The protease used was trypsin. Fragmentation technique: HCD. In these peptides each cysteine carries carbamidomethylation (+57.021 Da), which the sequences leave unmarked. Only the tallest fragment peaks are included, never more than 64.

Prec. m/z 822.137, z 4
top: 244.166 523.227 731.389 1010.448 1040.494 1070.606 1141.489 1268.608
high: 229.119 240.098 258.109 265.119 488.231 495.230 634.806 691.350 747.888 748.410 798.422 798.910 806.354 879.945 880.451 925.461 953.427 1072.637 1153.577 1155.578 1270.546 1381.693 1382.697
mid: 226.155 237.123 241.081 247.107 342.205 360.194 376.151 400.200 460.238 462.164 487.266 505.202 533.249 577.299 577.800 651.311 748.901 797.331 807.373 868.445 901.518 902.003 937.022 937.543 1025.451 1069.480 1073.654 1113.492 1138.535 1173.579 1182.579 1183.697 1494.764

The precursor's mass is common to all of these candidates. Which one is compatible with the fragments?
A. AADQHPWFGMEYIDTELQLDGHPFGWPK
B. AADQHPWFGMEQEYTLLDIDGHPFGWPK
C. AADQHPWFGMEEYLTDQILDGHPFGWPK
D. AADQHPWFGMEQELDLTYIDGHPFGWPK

Option B, AADQHPWFGMEQEYTLLDIDGHPFGWPK. b and y ions matched in the spectrum: 16 for A, 23 for B, 16 for C and 17 for D.

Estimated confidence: 0.99
Peak annotations: {"y2": 244.17, "y4": 487.27, "y6": 731.39, "y7": 868.45, "y8": 925.46, "y9": 1040.49, "y10": 1153.58, "y10++": 577.30, "y11": 1268.61, "y11++": 634.81, "y12": 1381.69, "y12++": 691.35, "y13": 1494.76, "y13++": 747.89, "y14++": 798.42, "y15++": 879.95, "y19++": 1138.54, "b3": 258.11, "b5": 523.23, "b7": 806.35, "b8": 953.43, "b9": 1010.45, "b10": 1141.49, "y2-H2O": 226.16, "b3-H2O": 240.10, "a5": 495.23, "a10": 1113.49, "int. LD": 229.12, "int. YT-CO": 237.12, "int. YT-H2O": 247.11, "int. YT": 265.12, "int. LLD": 342.21, "int. PWFG": 488.23, "y10++ isotope": 577.80, "y15++ isotope": 880.45, "y12 isotope": 1382.70}